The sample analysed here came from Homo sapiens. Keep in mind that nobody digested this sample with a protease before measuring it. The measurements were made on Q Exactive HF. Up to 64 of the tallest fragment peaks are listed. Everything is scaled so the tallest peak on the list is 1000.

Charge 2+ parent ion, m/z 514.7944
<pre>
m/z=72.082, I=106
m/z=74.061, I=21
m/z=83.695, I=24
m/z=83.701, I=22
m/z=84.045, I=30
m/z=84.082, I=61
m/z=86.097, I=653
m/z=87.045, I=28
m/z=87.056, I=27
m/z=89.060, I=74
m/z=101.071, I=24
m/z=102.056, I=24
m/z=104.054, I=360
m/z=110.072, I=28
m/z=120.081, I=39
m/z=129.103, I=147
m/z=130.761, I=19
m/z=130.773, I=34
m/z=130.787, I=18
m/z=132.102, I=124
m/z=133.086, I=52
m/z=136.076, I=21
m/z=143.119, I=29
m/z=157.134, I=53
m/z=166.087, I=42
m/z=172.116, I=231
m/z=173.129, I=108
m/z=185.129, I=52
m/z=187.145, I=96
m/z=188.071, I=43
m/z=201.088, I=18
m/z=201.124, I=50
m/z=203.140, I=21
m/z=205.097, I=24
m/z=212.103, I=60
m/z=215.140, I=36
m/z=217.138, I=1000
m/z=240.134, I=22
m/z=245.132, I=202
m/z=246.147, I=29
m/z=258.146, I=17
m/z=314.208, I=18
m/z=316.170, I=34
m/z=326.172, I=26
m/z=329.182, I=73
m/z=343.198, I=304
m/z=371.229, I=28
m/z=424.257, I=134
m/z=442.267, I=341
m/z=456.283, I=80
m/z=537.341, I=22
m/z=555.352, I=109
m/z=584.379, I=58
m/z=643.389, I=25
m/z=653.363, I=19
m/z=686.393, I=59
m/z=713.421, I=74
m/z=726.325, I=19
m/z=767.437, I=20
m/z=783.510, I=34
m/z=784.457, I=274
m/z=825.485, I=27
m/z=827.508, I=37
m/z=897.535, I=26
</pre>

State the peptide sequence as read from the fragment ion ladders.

The 2+ precursor at m/z 514.7944 corresponds to a neutral mass of 1027.574 Da.

y ladder (C-terminus first), start = water + proton (19.018):
y1 132.102: +113.084 = L/I
y2 246.147: +114.045 = N
y3 343.198: +97.051 = P
y4 456.283: +113.085 = L/I
y5 584.379: +128.096 = K
y6 713.421: +129.042 = E
y7 784.457: +71.036 = A
y8 897.535: +113.078 = L/I
From the last y ion up to MH+: 131.05 = M

b ladder, read from the N-terminal end, beginning with a proton (1.007):
b2 245.132: +244.125 = a gap that fits F + P, or L/I + M (order open)
b3 316.170: +71.038 = A
b 686.393: +370.223 = a gap (residues unknown)
Delta mass, final b ion to full peptide (MH+ minus water): 324.18 = a gap (residues unknown)

Peptide matched to the spectrum: MLAEKLPNL, computed mass 1027.574 Da. Caveat: nothing in these steps tells L from I.

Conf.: firm
Fragment matches: 84.05 [imm E-H2O]; 84.08 [imm K-NH3]; 86.10 [imm L/I]; 87.06 [imm N]; 102.06 [imm E]; 104.05 [imm M]; 132.10 [y1]; 157.13 [int(LA-CO)]; 185.13 [int(LA)]; 201.09 [int(AE)]; 212.10 [int(PN)]; 217.14 [a2]; 240.13 [int(EK-H2O)]; 245.13 [b2]; 246.15 [y2]; 258.15 [int(EK)]; 316.17 [b3]; 326.17 [y3-NH3]; 329.18 [int(AEK)]; 343.20 [y3]; 371.23 [int(EKL)]; 442.27 [int(LAEK)]; 456.28 [y4]; 584.38 [y5]; 686.39 [b6]; 713.42 [y6]; 767.44 [y7-NH3]; 784.46 [y7]; 897.54 [y8]